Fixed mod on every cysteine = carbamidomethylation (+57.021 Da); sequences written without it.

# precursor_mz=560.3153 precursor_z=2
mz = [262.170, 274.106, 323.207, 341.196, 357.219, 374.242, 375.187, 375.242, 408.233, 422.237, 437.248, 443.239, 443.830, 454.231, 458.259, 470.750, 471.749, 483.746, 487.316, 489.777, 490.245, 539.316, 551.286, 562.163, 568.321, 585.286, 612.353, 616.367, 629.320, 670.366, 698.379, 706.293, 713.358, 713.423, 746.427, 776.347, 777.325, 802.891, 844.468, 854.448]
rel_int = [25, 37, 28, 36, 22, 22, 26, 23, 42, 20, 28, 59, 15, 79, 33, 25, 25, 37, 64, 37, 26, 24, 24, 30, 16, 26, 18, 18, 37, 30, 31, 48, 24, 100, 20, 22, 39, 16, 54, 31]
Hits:
1) FKMPEINIK (confidence 99%)
PTMs: none
Calculated monoisotopic mass: 1118.6158 Da
Explained intensity: 27%
Bonds covered: 5 of 8
Assigned peaks:
* 374.242 = y3+
* 487.316 = y4+
* 616.367 = y5+
* 713.423 = y6+
* 357.219 = y6++
* 844.468 = y7+
* 454.231 = internal PEIN

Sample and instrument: organism=Ovis aries. Protein digestion was performed with trypsin. Mass spectrometer used: timsTOF Pro.